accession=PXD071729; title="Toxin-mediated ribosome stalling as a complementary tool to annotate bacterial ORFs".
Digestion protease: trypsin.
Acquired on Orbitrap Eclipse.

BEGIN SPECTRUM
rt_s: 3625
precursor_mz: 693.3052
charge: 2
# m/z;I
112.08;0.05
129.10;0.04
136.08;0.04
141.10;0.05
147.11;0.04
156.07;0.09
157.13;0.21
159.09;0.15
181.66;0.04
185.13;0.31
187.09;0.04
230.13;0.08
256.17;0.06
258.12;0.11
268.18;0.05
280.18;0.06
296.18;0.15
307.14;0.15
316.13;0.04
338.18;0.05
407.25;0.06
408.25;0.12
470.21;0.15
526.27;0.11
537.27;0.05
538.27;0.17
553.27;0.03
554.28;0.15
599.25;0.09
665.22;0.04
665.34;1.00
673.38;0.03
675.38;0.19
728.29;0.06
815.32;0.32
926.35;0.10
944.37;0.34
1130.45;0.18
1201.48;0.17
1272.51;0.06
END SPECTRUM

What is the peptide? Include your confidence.
LAAWESEEYC(cam)K, near certain

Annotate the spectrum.
944.37 y7; 815.32 y6; 185.13 b2; 157.13 a2; 1130.45 y8; 1201.48 y9; 307.14 y2; 159.09 W immonium; 470.21 y3; 258.12 internal AW; 926.35 y7-H2O; 599.25 y4; 230.13 internal AW-CO; 1272.51 y10; 256.17 b3; 728.29 y5; 129.10 y1-H2O; 136.08 Y immonium; 147.11 y1; 316.13 internal WE; 553.27 b5-H2O

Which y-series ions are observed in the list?
y1, y2, y3, y4, y5, y6, y7, y8, y9 and y10.

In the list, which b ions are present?
b2 and b3.

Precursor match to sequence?
Calculated m/z 693.3057 implies an error of -0.8 ppm.

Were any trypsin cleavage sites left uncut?
No site was missed.